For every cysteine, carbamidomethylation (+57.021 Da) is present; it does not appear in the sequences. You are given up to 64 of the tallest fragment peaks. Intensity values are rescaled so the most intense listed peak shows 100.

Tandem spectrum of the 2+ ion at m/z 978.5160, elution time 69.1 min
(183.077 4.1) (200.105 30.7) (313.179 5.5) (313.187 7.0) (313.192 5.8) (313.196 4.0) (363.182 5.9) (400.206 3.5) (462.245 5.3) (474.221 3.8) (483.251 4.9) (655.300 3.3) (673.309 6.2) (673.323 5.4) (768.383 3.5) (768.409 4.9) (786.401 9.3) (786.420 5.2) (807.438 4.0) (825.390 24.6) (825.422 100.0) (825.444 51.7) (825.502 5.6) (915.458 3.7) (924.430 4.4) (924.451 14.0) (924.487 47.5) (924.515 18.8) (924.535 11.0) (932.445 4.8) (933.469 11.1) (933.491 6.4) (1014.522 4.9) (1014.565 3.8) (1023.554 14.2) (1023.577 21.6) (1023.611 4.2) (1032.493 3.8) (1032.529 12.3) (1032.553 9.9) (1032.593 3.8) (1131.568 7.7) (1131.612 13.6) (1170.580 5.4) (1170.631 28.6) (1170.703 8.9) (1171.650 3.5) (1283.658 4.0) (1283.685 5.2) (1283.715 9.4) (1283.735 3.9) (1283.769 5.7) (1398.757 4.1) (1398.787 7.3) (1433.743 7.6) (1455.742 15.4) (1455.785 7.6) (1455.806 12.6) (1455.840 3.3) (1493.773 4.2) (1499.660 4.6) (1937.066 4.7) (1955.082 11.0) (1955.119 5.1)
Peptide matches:
#1 AQLSTGDIFVVPAGHPVTF - uncertain
#2 AQLSTGDLFVVPAGHPVTF - uncertain
These differ only by I and L, which have the same mass.
Ions assigned (best match):
825.422 y8
924.487 y9
200.105 b2
1170.631 y11
1455.742 y14
1023.554 y10
1131.612 b11
1032.529 b10
933.469 b9
1283.715 y12
786.401 b8
313.187 b3
673.309 b7
1014.522 b10-H2O
483.251 b5-H2O
1493.773 b15
1398.757 y13
183.077 b2-NH3
915.458 b9-H2O
768.383 b8-H2O
655.300 b7-H2O

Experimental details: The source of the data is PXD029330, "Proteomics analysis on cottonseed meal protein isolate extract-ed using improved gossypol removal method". Material from Gossypium hirsutum was analysed. Sample details: material: cottonseed meal protein isolate; treatment: gossypol removal (phosphoric acid in ethanol). Cleaved with trypsin. MS/MS acquired on TripleTOF 6600.